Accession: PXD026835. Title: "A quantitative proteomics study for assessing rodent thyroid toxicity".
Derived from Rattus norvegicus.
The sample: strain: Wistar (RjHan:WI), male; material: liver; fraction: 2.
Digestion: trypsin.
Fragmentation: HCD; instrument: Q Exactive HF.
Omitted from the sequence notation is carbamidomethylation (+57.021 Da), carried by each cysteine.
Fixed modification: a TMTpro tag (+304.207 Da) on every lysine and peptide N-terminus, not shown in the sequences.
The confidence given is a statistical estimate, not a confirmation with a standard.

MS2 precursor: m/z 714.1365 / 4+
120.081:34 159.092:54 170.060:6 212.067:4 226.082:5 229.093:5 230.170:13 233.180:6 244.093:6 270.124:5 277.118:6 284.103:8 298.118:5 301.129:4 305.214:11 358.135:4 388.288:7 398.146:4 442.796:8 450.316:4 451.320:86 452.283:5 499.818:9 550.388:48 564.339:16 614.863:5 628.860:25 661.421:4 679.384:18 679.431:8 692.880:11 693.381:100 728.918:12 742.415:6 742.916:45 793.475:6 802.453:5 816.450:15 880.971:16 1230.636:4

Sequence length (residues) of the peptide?
Its length is 15 residues.

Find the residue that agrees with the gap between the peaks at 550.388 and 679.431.
The separation is 129.043, consistent with glutamate (E) at residue mass 129.043.

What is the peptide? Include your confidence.
FKNEEEVFEWNNEVK (confidence 99%)

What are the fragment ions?
- 120.081: F immonium
- 159.092: W immonium
- 226.082: NE-H2O internal
- 229.093: NN internal
- 244.093: NE internal
- 277.118: FE internal
- 301.129: WN internal
- 305.214: intact tag
- 358.135: NNE internal
- 442.796: b2++
- 451.320: y1
- 452.283: b1
- 499.818: b3++
- 550.388: y2
- 564.339: b4++
- 628.860: b5++
- 661.421: y3-H2O
- 679.431: y3
- 693.381: b6++
- 742.916: b7++
- 793.475: y4
- 816.450: b8++
- 880.971: b9++

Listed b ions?
b1, b2, b3, b4, b5, b6, b7, b8 and b9.

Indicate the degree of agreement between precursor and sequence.
Error +0.1 ppm vs. calculated m/z 714.1364.

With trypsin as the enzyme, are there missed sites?
The number of missed sites is 1: after K2.

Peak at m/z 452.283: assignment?
It is b1 at m/z 452.283: the first residue (F), charge 1+.